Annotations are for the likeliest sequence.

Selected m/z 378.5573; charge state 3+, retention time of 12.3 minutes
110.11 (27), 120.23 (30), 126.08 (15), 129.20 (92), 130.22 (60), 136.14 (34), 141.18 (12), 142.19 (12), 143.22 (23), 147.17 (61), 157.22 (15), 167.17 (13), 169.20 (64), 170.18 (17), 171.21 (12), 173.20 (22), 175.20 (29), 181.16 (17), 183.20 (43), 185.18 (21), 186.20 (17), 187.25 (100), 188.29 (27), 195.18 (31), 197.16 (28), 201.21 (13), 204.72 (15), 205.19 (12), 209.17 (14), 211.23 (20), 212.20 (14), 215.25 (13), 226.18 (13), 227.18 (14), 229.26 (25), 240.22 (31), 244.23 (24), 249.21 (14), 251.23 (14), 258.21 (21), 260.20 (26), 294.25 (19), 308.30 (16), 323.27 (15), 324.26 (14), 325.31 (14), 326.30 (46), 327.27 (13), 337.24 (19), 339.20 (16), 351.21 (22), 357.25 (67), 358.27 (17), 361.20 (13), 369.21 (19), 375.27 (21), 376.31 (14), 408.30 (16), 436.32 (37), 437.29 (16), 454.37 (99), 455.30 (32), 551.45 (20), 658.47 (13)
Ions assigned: 147.17: y1 | 260.20: y2 | 357.25: y3 | 454.37: y4 | 551.45: y5 | 258.21: b2 | 129.20: y1-H2O | 240.22: b2-H2O | 337.24: b3-H2O | 436.32: y4-H2O or b4-H2O | 358.27: y3 iso1 | 455.30: y4 iso1
Rank 1: EKPVEPPPLK [strong]
Mods: none | Monoisotopic mass: 1132.6492 Da | Mass error: +0.8 ppm | Share of listed intensity explained: 31% | Bonds covered: 6 of 9 | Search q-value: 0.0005 | Taxon: Apis mellifera | Stretches of unproven order: E1-K2, P3-E5

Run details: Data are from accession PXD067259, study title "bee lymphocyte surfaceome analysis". The sample was prepared from Apis mellifera. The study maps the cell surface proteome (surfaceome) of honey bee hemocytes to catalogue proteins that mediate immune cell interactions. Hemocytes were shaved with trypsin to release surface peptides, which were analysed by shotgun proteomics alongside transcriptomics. Sample details: material: hemocytes; extract: cell-surface tryptic shaving peptides. The peptides come from proteins digested with trypsin. The peptide ions were fragmented by HCD; the mass spectrometer was Orbitrap Exploris 240. Fragment tolerance: 0.5 m/z.